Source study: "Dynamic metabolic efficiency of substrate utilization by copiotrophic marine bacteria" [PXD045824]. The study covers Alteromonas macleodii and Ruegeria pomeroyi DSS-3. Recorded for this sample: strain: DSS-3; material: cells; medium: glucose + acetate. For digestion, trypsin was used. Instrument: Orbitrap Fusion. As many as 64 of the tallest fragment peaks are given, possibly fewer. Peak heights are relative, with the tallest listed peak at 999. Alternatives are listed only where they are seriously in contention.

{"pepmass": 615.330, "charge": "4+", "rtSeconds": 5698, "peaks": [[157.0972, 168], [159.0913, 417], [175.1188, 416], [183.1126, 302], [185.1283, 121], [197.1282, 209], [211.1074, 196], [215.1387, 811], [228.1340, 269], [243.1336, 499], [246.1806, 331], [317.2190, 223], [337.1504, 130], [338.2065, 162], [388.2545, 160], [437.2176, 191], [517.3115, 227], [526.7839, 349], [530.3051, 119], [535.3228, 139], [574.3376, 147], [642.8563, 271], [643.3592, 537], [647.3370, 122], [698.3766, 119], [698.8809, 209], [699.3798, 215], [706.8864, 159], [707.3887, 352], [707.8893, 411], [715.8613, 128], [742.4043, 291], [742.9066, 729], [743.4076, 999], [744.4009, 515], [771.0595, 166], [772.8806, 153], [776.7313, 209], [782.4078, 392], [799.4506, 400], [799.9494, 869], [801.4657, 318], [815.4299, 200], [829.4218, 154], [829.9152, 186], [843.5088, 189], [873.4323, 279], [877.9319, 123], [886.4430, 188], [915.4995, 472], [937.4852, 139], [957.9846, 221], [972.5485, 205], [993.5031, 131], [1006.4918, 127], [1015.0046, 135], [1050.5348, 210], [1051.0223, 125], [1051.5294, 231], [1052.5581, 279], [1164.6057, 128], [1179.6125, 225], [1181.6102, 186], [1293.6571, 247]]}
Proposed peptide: INGNEIRPGNVLEHNGGLWAAVK (99%)
Modified residues: none | Formula: C108H172N34O32 | Calculated mass: 2457.2877 Da | Intensity explained: 28% | Source protein: Elongation factor P (efp, Q5LU15)
Labelled peaks:
| m/z | ion |
|---|---|
| 744.4009 | y21+++ |
| 915.4995 | y9 |
| 159.0913 | imm W |
| 782.4078 | y22+++ |
| 526.7839 | y10++ |
| 246.1806 | y2 |
| 801.4657 | y8 |
| 1052.5581 | y10 |
| 228.1340 | b2 |
| 317.2190 | y3 |
| 211.1074 | b2-NH3 |
| 886.4430 | b17++ |
| 1181.6102 | y11 |
| 388.2545 | y4 |
| 829.4218 | b15++ |
| 574.3376 | y5 |
| 1164.6057 | b11 |
| 877.9319 | b17-NH3++ |